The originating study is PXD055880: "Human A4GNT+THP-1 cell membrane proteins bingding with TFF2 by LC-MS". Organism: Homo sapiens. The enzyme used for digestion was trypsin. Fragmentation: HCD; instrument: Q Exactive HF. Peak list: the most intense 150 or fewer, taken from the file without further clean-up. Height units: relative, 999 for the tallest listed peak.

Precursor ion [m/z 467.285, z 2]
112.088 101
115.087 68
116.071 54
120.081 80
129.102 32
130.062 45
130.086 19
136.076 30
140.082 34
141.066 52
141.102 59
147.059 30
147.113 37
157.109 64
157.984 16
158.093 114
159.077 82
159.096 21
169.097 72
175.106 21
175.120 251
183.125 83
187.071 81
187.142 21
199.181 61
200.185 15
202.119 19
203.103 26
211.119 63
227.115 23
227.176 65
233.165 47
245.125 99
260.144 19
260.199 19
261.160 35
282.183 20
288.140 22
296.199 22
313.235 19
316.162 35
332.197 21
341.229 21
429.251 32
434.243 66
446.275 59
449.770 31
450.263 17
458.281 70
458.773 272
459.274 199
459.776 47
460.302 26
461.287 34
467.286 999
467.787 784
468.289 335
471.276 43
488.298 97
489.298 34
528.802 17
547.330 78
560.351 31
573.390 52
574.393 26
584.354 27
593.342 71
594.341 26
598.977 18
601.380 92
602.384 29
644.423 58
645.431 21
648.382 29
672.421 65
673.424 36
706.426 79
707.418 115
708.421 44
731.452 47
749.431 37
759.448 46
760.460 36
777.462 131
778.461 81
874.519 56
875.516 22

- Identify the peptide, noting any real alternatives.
  RALFLASR
Confidence: high
Could also be: none found

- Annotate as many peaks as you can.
  Imm-R-NH3 (112.088), Imm-F (120.081), AS-H2O internal (141.066), y1-H2O (157.109), y1-NH3 (158.093), AS internal (159.077), y1-NH3 M+1 (159.096), y1 (175.120), b2-NH3 (211.119), LF-CO internal (233.165), y2-NH3 (245.125), LF internal (261.160), a3 (313.235), y3-NH3 (316.162), ALF internal (332.197), b3 (341.229), y4-NH3 (429.251), y4 (446.275), prec-H2O^2 (458.281), prec-NH3^2 (458.773), prec-NH3^2 M+1 (459.274), prec-NH3^2 M+2 (459.776), a4 (460.302), prec^2 (467.286), prec^2 M+1 (467.787), prec^2 M+2 (468.289), b4-NH3 (471.276), b4 (488.298), b4 M+1 (489.298), a5 (573.390), a5 M+1 (574.393), b5-NH3 (584.354), y5 (593.342), y5 M+1 (594.341), b5 (601.380), b5 M+1 (602.384), a6 (644.423), a6 M+1 (645.431), b6 (672.421), b6 M+1 (673.424), y6 (706.426), a7 (731.452), b7 (759.448), y7 (777.462), y7 M+1 (778.461)

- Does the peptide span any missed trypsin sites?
  Yes, 1: after R1.

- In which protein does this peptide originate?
  Integrin alpha-5 (ITGA5, P08648), residues 559 to 566.

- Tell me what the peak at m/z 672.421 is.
  m/z: 672.421 | Ion: b6 | Description: the first 6 residues (RALFLA), charge 1+

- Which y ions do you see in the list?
  y1, y4, y5, y6 and y7.